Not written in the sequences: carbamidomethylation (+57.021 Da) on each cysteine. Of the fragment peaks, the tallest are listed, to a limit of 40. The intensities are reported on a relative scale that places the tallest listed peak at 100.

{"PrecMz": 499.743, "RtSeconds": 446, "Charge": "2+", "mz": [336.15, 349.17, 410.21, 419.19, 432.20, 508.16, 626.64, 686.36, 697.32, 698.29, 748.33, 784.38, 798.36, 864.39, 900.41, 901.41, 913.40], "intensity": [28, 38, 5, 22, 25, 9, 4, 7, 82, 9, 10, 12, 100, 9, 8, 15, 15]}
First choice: VTTAYNDSK
How sure: high, 90%
PTMs: none; Matched intensity: 55%; Measured neutral mass: 997.471 Da
Fragment annotation: y3 = 349.17, y6 = 697.32, y7 = 798.36

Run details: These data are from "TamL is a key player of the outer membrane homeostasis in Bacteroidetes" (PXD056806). Taxonomy: Flavobacterium johnsoniae. Proteins were proteolysed with trypsin. For these measurements the instrument was timsTOF Pro.